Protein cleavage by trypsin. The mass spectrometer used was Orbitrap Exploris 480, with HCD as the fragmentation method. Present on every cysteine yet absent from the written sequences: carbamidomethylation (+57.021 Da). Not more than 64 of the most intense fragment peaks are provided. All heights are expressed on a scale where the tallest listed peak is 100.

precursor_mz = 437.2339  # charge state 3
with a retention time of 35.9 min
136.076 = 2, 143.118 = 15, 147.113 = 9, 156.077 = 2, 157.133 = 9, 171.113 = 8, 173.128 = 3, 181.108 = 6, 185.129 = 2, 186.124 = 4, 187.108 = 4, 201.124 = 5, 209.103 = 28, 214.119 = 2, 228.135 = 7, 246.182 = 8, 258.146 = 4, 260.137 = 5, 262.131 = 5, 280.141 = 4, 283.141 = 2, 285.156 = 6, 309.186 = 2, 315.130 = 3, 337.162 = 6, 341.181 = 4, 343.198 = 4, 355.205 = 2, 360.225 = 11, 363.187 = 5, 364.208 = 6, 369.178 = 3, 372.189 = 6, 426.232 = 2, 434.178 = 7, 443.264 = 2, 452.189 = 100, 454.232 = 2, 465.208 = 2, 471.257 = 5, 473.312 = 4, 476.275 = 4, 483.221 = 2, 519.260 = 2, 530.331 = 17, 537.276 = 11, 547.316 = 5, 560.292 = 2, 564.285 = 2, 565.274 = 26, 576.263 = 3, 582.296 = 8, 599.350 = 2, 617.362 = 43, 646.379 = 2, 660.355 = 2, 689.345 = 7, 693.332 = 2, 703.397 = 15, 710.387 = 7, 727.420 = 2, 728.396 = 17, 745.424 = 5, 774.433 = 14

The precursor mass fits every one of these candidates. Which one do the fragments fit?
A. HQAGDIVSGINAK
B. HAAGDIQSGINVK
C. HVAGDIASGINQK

B fits best. Ion matches (b and y): 3 for A, 16 for B and 3 for C.

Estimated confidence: 0.99
Explained peaks:
| m/z | ion |
|---|---|
| 452.189 | b5 |
| 617.362 | y6 |
| 209.103 | b2 |
| 565.274 | b6 |
| 728.396 | y7-NH3 |
| 530.331 | y5 |
| 143.118 | internal GI-CO |
| 360.225 | y3 |
| 537.276 | a6 |
| 147.113 | y1 |
| 582.296 | b12++ |
| 171.113 | internal GI |
| 246.182 | y2 |
| 434.178 | b5-H2O |
| 228.135 | internal IN |
| 372.189 | internal SGIN |
| 364.208 | y7-H2O++ |
| 285.156 | internal GIN |
| 337.162 | b4 |
| 181.108 | a2 |
| 262.131 | b3-H2O |
| 745.424 | y7 |
| 186.124 | internal NV-CO |
| 343.198 | y3-NH3 |
| 280.141 | b3 |
| 473.312 | y4 |
| 258.146 | internal SGI |
| 315.130 | internal AAGD |
| 693.332 | b7 |
| 283.141 | b6++ |
| 214.119 | internal NV |
| 309.186 | y6++ |
| 599.350 | y6-H2O |